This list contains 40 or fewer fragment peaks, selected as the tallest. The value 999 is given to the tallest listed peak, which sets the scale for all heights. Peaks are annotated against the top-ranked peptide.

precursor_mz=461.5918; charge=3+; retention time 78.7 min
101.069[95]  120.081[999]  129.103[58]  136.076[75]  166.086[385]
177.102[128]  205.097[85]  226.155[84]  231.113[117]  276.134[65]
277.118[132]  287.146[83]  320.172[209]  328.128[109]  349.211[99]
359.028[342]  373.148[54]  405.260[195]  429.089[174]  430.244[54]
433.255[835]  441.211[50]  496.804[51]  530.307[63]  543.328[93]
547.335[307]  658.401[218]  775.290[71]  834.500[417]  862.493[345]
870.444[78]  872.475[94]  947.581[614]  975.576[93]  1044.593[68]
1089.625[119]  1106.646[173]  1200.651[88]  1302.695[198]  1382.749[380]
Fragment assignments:
y1 +F: 166.09
b2 +RY: 320.17
b3 +L: 433.26
b4 +P: 530.31
b5 +K: 658.40
b7 +GF: 862.49
b8 +L: 975.58
b9 +N: 1089.63
y2-H2O: 276.13
y2-NH3: 277.12
b6-H2O++: 349.21
b10-NH3: 1200.65
a3: 405.26
a7: 834.50
a8: 947.58
prec: 1382.75
internal-GF-CO: 177.10
internal-GF: 205.10
internal-PK: 226.16
internal-PKGF: 430.24
internal-PKGFL: 543.33
immonium F: 120.08
immonium Y: 136.08
First choice: RYLPKGFLNQF, probability 99%
Modified residues: none | Formula: C67H99N17O15 | Calculated mass: 1381.7507 Da | Matched intensity: 73% | Backbone bonds with an ion: 8 of 10 | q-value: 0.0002 | Source protein: Focal adhesion kinase 1 (PTK2, Q05397) | Organism: Homo sapiens | Order taken from the database: R1-Y2, G6-F7

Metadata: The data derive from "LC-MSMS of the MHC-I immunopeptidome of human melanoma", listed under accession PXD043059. Biological source: Homo sapiens. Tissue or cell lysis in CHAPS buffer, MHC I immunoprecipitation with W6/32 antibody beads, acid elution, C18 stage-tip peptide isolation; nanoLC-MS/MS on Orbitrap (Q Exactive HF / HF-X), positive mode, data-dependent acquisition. These are peptides measured without any protease digest.